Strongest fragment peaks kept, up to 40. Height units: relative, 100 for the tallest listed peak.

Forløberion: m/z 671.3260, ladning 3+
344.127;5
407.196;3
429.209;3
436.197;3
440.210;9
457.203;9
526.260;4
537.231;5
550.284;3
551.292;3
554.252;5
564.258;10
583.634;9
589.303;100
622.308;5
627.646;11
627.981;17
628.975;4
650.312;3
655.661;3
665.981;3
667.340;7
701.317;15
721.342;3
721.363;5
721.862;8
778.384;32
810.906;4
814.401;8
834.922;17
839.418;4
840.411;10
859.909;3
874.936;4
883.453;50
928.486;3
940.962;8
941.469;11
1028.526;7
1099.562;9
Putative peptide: MDPLNDNIATLLHQSSDK (0.99)
Mods: none; Chemical formula: C84H138N24O31S; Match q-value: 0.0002; Protein's organism: Homo sapiens; Residues whose order the peaks leave open: D6-I8, T10-L11, S15-K18
Ions assigned: 344.127 = b_3; 436.197 = y_4; 440.210 = int DPLN; 457.203 = b_4; 550.284 = y_10++; 554.252 = int PLNDN; 564.258 = y_5; 589.303 = y_16+++; 627.646 = y_17+++; 627.981 = y_17+++ 13C; 667.340 = int PLNDNI; 701.317 = y_6; 721.363 = y_13++; 721.862 = y_13++ 13C; 778.384 = y_14++; 814.401 = y_7; 834.922 = y_15++; 874.936 = y_16-NH3++; 883.453 = y_16++; 940.962 = y_17++; 941.469 = y_17++ 13C; 1028.526 = y_9; 1099.562 = y_10

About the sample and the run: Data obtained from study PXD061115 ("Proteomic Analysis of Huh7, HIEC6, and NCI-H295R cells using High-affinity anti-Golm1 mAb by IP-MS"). Derived from Homo sapiens. Sample conditions: strain: NCI-H295R; treatment: control IgG pull-down; extract: immunoprecipitation. Digested with trypsin. Measurements were performed with Bruker Daltonics timsTOF series as the instrument.